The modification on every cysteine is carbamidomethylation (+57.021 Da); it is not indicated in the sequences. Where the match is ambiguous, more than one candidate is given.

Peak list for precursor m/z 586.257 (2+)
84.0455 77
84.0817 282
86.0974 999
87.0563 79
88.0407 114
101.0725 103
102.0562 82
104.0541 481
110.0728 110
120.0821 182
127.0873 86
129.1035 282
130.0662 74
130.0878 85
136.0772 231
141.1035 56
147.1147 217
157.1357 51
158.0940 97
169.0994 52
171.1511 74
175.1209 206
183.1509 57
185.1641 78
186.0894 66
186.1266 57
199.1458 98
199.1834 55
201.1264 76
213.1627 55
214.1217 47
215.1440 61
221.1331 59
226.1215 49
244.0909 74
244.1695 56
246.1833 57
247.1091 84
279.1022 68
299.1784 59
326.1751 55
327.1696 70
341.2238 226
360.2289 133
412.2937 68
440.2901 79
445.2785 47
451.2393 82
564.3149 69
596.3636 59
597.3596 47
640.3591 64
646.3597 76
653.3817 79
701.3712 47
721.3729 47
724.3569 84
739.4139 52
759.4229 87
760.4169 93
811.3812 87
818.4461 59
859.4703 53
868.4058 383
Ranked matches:
1. DGMGSCLFER (99%)
Modifications: only the fixed ones; Monoisotopic mass: 1170.4798 Da; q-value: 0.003; Species: Homo sapiens; Residues the ladder does not order: D1-M3, F8-E9
Explained peaks: 175.12 is y1, 451.24 is y3, 564.31 is y4, 724.36 is y5, 811.38 is y6, 868.41 is y7, 158.09 is y1-NH3, 88.04 is a1, 84.05 is imm(E-H2O), 86.10 is imm(L/I), 102.06 is imm(E), 104.05 is imm(M), 120.08 is imm(F)

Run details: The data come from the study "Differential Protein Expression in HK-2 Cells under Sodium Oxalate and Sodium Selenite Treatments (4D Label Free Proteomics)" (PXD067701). Sample organism: Homo sapiens. Sample details: strain: HK-2; material: cells. Digestion protease: trypsin. Spectra were acquired by HCD fragmentation; the instrument was Q Exactive.